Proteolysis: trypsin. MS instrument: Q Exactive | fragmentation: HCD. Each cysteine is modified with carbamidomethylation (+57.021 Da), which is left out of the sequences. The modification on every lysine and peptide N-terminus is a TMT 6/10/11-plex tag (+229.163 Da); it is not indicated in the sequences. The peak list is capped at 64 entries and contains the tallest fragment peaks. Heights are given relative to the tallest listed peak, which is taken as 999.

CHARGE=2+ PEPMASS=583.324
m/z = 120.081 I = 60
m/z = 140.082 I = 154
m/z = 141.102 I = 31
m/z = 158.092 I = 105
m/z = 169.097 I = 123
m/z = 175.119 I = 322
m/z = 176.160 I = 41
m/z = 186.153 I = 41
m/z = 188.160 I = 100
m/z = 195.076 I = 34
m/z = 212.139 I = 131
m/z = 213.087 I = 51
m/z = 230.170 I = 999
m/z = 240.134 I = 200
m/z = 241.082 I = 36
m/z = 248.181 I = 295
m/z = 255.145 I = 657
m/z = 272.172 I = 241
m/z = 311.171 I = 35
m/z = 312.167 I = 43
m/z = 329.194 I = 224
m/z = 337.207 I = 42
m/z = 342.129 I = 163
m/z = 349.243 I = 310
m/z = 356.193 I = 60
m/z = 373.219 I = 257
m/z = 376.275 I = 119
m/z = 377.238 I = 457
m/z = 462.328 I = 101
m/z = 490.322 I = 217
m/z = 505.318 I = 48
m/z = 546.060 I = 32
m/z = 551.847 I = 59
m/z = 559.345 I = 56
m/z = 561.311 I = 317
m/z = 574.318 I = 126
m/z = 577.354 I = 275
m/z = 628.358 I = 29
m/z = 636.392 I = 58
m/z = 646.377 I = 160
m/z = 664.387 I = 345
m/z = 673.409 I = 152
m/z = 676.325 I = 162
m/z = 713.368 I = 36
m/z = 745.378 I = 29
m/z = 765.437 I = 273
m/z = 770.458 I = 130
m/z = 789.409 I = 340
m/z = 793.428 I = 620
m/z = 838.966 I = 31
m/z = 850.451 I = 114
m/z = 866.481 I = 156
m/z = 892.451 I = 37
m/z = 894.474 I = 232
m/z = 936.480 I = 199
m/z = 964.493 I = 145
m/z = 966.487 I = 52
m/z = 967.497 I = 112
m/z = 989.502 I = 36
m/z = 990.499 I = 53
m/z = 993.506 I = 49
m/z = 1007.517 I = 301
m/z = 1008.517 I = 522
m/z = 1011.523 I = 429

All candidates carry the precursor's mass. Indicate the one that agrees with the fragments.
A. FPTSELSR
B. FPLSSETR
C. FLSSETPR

Pick C, FLSSETPR. Count the b and y ions that match: 3 for A, 3 for B and 11 for C.

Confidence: confident
Explained peaks: cleaved tag = 230.170, y2-NH3 = 255.145, b5 = 793.428, b1 = 377.238, b4 = 664.387, y7 = 789.409, y1 = 175.119, a1 = 349.243, b3 = 577.354, a5 = 765.437, y3 = 373.219, y2 = 272.172, b6 = 894.474, b2 = 490.322, y6 = 676.325, b4-H2O = 646.377, a6 = 866.481, parent-H2O²⁺ = 574.318, y1-NH3 = 158.092, a2 = 462.328, immonium F = 120.081, y3-NH3 = 356.193, a4 = 636.392, b3-H2O = 559.345